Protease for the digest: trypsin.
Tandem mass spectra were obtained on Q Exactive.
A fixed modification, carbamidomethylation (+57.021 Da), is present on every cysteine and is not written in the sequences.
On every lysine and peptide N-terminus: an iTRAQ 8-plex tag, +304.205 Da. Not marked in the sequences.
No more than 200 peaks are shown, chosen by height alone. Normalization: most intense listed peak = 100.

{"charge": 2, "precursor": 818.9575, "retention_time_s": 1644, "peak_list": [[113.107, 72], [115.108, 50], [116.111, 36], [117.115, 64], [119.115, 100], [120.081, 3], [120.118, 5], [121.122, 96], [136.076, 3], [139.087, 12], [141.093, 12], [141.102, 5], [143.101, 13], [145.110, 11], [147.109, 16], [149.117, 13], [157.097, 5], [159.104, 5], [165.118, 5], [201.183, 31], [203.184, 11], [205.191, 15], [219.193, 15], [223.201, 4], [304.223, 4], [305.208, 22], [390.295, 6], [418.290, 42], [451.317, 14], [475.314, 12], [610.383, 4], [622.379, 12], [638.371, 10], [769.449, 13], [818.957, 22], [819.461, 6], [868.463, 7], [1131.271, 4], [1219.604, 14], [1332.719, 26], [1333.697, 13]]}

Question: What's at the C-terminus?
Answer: K, lysine.

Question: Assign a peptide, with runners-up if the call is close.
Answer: IGYTEFGNK (high)

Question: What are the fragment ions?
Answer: 113.107 reporter ion; 115.108 reporter ion; 116.111 reporter ion; 117.115 reporter ion; 119.115 reporter ion; 120.118 reporter ion; 121.122 reporter ion; 136.076 imm. Y; 305.208 whole tag; 390.295 a1; 418.290 b1; 451.317 y1; 475.314 b2; 610.383 a3; 622.379 y3; 638.371 b3; 769.449 y4; 818.957 prec²⁺; 819.461 prec²⁺ 13C; 868.463 b5; 1219.604 y8

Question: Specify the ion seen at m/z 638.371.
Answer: m/z 638.371, ion b3, the first 3 residues (IGY), charge 1+.